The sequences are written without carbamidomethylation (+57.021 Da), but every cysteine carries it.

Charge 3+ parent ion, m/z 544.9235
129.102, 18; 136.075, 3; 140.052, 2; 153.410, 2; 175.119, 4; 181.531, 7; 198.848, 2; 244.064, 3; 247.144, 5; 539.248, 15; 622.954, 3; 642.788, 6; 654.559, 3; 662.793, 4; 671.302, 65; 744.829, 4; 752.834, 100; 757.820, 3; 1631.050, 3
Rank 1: KYGLNMCRQCFR, 90%
PTMs: only the fixed ones
Elemental formula: C68H109N23O18S3
Error: +0.2 ppm
Backbone bonds with an ion: 4 of 11
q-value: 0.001
Source protein: Small ribosomal subunit protein uS14 (RPS29, P62273)
Location: 33-44
Precursor neutral mass: 1631.749 Da
Order not fixed by the main ion series: L4-F11
Explained peaks:
129.102, 18 = ?; 136.075, 3 = immonium Y; 140.052, 2 = ?; 153.410, 2 = ?; 175.119, 4 = y1; 181.531, 7 = ?; 198.848, 2 = ?; 244.064, 3 = ?; 247.144, 5 = ?; 539.248, 15 = parent-NH3³⁺; 622.954, 3 = ?; 642.788, 6 = y9²⁺; 654.559, 3 = ?; 662.793, 4 = y10-NH3²⁺; 671.302, 65 = y10²⁺; 744.829, 4 = ?; 752.834, 100 = y11²⁺; 757.820, 3 = ?; 1631.050, 3 = ?

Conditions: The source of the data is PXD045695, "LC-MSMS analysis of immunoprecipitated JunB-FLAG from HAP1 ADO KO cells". The biological source of the sample is Homo sapiens. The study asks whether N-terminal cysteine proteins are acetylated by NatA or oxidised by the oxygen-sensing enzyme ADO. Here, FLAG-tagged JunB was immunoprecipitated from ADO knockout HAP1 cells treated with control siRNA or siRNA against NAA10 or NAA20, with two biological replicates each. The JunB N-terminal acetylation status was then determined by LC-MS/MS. Sample details: strain: HAP1; material: cells; genotype: ADO knockout, transfected with JUNB-FLAG plasmid; health: chronic myelogenous leukemia derived cell line; treatment: non-targeting control siRNA; dose: 25 nM siRNA; medium: IMDM; extract: JUNB-FLAG immunoprecipitation (Flag-Trap), Arg-C digest. Peptides were fragmented with HCD and the spectra were recorded on Orbitrap Eclipse.